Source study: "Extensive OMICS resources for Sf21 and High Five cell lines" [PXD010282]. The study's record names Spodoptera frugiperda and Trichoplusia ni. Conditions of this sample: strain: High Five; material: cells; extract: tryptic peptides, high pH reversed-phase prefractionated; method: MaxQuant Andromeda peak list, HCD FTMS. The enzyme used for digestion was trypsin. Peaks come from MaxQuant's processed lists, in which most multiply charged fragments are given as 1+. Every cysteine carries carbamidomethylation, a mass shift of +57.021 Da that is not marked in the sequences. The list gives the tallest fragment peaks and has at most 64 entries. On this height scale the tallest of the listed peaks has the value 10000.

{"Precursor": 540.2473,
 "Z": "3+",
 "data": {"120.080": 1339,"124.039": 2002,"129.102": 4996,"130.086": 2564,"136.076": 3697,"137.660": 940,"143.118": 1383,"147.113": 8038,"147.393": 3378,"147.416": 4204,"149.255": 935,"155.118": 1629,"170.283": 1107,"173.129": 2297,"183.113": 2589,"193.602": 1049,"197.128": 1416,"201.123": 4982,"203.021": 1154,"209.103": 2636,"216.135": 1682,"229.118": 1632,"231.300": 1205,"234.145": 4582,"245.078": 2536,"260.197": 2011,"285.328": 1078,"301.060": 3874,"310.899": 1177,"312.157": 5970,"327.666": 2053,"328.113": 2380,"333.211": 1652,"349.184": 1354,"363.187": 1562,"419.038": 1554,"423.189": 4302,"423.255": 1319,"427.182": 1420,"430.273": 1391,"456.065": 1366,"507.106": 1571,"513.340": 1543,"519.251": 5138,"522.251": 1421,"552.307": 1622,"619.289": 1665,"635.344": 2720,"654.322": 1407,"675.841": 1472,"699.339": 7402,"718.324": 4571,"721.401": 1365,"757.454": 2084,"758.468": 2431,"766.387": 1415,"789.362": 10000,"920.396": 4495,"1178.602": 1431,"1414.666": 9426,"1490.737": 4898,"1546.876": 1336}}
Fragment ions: [(147.113, "y1"), (260.197, "y2"), (423.255, "y3"), (552.307, "y4"), (699.339, "y5"), (1414.666, "y11"), (718.324, "b6"), (789.362, "b7"), (920.396, "b8"), (129.102, "y1-H2O"), (130.086, "y1-NH3"), (635.344, "y5-CH4SO"), (766.387, "y6-CH4SO"), (229.118, "b4-NH3²⁺"), (654.322, "b6-CH4SO"), (136.076, "immonium Y")]
Peptide matches:
1. GM(ox)LREDAMM(ox)EYLK 99%
PTMs: oxidation on M2 and oxidation on M9 | Calculated monoisotopic mass: 1617.7201 Da | Order not fixed by the main ion series: G1-M2, L3-D6